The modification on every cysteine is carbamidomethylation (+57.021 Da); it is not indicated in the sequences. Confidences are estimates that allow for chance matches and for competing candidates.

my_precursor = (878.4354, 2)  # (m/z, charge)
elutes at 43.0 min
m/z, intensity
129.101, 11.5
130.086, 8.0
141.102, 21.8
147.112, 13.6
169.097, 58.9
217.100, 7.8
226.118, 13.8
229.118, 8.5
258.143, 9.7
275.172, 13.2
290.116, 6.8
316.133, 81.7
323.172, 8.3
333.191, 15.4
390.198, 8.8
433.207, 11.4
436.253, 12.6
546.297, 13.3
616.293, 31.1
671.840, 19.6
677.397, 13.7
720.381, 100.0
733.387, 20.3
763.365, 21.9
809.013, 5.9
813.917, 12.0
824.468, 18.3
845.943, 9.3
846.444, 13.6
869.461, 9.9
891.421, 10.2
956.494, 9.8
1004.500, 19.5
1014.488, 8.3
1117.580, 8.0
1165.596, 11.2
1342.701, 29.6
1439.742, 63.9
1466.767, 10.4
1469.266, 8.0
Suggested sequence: (carb)-AAMPPQIIQFPEDQK (confidence 99%)
Modified residues: carbamylation on the N-terminus
Chemical formula: C78H122N20O24S
Calculated monoisotopic mass: 1754.8662 Da
Precursor mass error: -5.6 ppm
Intensity explained: 51%
Protein's organism: Homo sapiens
Fragment assignments: [(720.381, "y12^2+"), (1439.742, "y12"), (616.293, "y5"), (1342.701, "y11"), (763.365, "y6"), (1004.500, "y8"), (226.118, "int(PQ)"), (677.397, "int(PPQIIQ)"), (147.112, "y1"), (275.172, "y2"), (436.253, "int(PPQI)"), (129.101, "y1-H2O"), (891.421, "y7"), (258.143, "y2-NH3"), (390.198, "y3"), (323.172, "int(PPQ)"), (1117.580, "y9"), (130.086, "y1-NH3")]

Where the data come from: Taxonomy: Homo sapiens. Proteins were subjected to digestion with trypsin. Method used for fragmentation: HCD.